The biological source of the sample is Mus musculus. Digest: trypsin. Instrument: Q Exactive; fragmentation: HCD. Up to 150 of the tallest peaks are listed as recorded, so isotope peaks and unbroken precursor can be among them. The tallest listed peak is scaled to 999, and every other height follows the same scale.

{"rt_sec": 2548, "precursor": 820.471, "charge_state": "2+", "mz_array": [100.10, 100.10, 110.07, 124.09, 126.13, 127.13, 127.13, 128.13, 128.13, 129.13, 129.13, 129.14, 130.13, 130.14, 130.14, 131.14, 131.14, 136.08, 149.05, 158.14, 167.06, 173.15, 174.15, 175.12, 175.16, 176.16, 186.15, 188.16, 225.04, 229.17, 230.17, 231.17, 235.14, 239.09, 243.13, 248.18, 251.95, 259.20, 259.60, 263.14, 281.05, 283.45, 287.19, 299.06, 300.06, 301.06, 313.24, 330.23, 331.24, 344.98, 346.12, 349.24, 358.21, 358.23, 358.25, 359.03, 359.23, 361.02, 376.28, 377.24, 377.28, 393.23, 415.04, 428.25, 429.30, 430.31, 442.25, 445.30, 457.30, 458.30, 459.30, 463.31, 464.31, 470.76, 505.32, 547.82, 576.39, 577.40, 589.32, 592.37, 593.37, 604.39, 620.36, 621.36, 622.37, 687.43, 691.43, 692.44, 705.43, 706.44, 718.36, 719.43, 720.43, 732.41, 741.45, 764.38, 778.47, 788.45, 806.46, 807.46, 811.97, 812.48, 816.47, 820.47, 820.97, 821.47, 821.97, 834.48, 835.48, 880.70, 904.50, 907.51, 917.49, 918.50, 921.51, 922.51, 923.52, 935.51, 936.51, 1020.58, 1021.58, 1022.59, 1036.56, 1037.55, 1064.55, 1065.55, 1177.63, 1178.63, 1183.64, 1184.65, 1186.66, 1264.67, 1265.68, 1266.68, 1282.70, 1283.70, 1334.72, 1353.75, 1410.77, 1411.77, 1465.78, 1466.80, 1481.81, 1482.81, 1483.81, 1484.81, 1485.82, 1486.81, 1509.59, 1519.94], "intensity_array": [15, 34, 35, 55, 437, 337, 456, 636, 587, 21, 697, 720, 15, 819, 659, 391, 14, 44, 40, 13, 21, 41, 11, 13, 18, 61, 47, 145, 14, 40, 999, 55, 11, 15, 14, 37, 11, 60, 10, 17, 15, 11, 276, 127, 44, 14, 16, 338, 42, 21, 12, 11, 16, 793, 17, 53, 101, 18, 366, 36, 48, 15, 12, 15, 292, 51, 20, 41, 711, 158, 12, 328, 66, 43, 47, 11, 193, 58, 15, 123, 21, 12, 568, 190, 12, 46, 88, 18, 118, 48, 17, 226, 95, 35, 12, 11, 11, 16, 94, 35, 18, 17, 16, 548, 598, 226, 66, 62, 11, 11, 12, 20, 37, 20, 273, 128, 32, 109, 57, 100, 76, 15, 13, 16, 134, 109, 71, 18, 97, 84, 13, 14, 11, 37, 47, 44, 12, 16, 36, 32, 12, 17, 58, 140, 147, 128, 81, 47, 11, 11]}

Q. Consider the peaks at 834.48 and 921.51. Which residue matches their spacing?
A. Observed difference: 87.03. Matching residue: serine (S). Residue mass: 87.03.

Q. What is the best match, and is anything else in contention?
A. [+229.1629]-GAVYVSEELSK[+229.1629]
Conf.: very high, 99%

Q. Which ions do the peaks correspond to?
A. reporter at 126.13, reporter at 127.13, reporter at 127.13, reporter at 128.13, reporter at 128.13, reporter at 129.13, reporter at 129.13, reporter at 129.14, reporter at 130.13, reporter at 130.14, reporter at 130.14, reporter at 131.14, reporter at 131.14, immonium Y at 136.08, intact tag at 230.17, intact tag 13C at 231.17, int(VY-CO) at 235.14, int(EL) at 243.13, a1 at 259.20, int(VY) at 263.14, b1 at 287.19, a2 at 330.23, a2 13C at 331.24, int(SEE) at 346.12, b2 at 358.23, b2 13C at 359.23, y1 at 376.28, y1 13C at 377.28, a3 at 429.30, a3 13C at 430.31, y2-H2O at 445.30, b3 at 457.30, b3 13C at 458.30, b3 13C2 at 459.30, y2 at 463.31, y2 13C at 464.31, y3 at 576.39, y3 13C at 577.40, a4 at 592.37, a4 13C at 593.37, b4 at 620.36, b4 13C at 621.36, b4 13C2 at 622.37, y4-H2O at 687.43, a5 at 691.43, a5 13C at 692.44, y4 at 705.43, y4 13C at 706.44, b5 at 719.43, b5 13C at 720.43, a6 at 778.47, b6-H2O at 788.45, b6 at 806.46, b6 13C at 807.46, y5-H2O at 816.47, p^2 at 820.47, p^2 13C at 820.97, p^2 13C2 at 821.47, p^2 13C3 at 821.97, y5 at 834.48, y5 13C at 835.48, a7 at 907.51, b7-H2O at 917.49, b7-H2O 13C at 918.50, y6 at 921.51, y6 13C at 922.51, y6 13C2 at 923.52, b7 at 935.51, b7 13C at 936.51, y7 at 1020.58, y7 13C at 1021.58, y7 13C2 at 1022.59, b8 at 1064.55, b8 13C at 1065.55, b9 at 1177.63, b9 13C at 1178.63, y8 at 1183.64, y8 13C at 1184.65, b10 at 1264.67, b10 13C at 1265.68, y9 at 1282.70, y9 13C at 1283.70, y10 at 1353.75

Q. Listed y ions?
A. y1, y2, y3, y4, y5, y6, y7, y8, y9 and y10.